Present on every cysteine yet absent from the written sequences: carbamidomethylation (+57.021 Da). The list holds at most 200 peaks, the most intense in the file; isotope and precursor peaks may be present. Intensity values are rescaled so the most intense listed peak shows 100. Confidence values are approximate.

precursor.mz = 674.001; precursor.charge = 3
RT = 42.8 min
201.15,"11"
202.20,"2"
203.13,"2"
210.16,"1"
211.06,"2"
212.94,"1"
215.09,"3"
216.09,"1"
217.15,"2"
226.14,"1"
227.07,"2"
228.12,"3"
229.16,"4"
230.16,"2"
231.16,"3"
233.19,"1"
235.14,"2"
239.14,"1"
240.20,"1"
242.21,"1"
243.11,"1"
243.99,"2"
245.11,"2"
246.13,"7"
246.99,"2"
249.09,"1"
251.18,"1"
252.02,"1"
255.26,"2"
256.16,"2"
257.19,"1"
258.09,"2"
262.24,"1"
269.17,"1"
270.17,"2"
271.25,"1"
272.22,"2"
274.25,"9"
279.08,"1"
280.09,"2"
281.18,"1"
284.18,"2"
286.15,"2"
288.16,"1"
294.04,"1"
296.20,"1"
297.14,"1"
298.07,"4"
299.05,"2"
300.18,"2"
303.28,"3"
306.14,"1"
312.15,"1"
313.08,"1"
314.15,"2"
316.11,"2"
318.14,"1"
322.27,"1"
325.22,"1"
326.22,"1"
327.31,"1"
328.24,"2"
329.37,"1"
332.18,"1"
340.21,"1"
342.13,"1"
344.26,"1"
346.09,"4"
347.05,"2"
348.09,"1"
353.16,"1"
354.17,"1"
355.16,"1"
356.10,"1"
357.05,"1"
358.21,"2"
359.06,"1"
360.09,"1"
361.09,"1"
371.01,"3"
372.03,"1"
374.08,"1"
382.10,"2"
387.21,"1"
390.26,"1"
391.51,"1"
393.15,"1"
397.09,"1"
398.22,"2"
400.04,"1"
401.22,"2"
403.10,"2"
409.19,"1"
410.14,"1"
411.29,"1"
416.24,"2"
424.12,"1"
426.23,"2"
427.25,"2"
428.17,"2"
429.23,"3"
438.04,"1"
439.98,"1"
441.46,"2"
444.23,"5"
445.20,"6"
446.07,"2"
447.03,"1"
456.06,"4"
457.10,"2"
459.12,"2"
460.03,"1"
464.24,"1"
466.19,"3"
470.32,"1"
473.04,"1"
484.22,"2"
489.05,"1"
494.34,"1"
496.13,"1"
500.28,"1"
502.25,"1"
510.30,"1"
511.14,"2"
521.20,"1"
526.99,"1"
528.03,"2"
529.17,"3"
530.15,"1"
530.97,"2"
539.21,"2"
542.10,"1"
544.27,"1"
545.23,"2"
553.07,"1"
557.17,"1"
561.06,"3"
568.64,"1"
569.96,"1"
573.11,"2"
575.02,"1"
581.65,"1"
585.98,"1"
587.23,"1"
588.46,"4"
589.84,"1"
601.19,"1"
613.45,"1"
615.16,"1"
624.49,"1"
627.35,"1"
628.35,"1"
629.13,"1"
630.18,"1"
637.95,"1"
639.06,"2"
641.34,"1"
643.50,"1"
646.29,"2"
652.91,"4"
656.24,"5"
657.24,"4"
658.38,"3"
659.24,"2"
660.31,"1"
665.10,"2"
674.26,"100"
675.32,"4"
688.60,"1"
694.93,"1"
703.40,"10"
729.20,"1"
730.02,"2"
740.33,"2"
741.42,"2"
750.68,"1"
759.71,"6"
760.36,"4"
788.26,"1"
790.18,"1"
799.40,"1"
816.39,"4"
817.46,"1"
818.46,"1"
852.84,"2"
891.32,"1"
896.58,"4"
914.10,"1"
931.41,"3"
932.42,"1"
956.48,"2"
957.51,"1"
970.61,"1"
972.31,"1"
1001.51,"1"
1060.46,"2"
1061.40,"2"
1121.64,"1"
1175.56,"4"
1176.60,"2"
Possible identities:
1. EVSWLTEDEDSAELIRK (very high)
Modifications: none | Calculated monoisotopic mass: 2018.9797 Da | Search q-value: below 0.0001 | Source protein: Polyketide synthase PksJ (pksJ, P40806) | Residues: 2288-2304 | Organism: Bacillus subtilis | Measured neutral mass: 2018.981 Da
Assignments: 201.15: a2; 211.06: b2-H2O; 229.16: b2; 298.07: b3-H2O; 316.11: b3; 416.24: y3; 466.19: y8++; 502.25: b4; 530.97: y9++; 588.46: y10++; 615.16: b5; 652.91: y11++; 658.38: y5; 659.24: y5 iso1; 703.40: y12++; 759.71: y13++; 816.39: y7; 817.46: y7 iso1; 852.84: y14++; 896.58: y15++; 931.41: y8; 932.42: y8 iso1; 1060.46: y9; 1175.56: y10; 1176.60: y10 iso1

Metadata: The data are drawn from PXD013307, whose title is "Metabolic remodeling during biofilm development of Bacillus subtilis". Species sampled: Bacillus subtilis subsp. subtilis NCIB 3610 = ATCC 6051 = DSM 10. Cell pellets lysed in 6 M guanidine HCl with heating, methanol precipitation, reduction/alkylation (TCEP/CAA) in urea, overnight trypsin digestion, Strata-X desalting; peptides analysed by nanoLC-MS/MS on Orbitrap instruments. The protease here was trypsin. Precursor fragmentation: HCD. Low-resolution MS/MS; allow 0.5 m/z on fragment masses.